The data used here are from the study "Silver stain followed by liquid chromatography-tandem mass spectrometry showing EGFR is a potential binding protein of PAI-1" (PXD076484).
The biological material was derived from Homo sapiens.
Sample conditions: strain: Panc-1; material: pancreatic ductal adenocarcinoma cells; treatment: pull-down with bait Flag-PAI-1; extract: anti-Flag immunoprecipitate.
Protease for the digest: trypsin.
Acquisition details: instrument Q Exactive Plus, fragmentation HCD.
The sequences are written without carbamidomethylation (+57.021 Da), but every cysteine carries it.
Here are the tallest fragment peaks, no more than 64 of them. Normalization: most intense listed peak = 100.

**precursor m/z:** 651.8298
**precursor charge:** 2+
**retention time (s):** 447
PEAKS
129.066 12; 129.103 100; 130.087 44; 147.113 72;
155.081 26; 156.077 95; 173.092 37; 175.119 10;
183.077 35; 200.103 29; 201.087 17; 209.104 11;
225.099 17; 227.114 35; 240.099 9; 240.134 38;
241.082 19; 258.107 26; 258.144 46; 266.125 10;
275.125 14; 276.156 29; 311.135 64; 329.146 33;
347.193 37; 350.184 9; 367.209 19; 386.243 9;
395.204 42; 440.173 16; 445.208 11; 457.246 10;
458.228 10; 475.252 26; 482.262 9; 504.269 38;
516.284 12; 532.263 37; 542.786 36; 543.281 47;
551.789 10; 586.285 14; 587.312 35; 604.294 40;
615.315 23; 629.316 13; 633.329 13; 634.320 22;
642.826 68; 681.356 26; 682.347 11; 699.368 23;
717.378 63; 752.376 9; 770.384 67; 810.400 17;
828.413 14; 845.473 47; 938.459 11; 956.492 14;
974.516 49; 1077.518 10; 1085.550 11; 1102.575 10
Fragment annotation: y1 +K (147.113), y2 +E (276.156), y3 +A (347.193), y4 +Q (475.252), y5 +E (604.294), y6 +L (717.378), y7 +K (845.473), y8 +E (974.516), y9 +Q (1102.575), y9^2 (551.789), y10^2 +A (587.312), b2 +EA (201.087), b3 +Q (329.146), b5 +EK (586.285), b6 +L (699.368), b6^2 (350.184), b7 +E (828.413), y1-H2O (129.103), y1-NH3 (130.087), y2-H2O (258.144), y4-H2O (457.246), y4-NH3 (458.228), y9-NH3 (1085.550), y9-H2O^2 (542.786), y9-NH3^2 (543.281), b2-H2O (183.077), b3-H2O (311.135), b4-H2O (440.173), b6-H2O (681.356), b6-NH3 (682.347), b7-H2O (810.400), b8-H2O (938.459), a2 (173.092), p-H2O^2 (642.826), AQ internal (200.103), QE-H2O internal (240.099), QE internal (258.107)
Sequences that fit:
1. EAQEKLEQAEK (99%)
Mods: none
Chemical formula: C54H91N15O22
Theoretical neutral mass: 1301.6463 Da
Mass error: -1.0 ppm
Share of listed intensity explained: 65%
Bonds covered: 10 of 10
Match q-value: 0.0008
Protein match: Tropomyosin beta chain (TPM2, P07951)
Location: 66-76
Precursor neutral mass: 1301.645 Da
Residues whose order the peaks leave open: none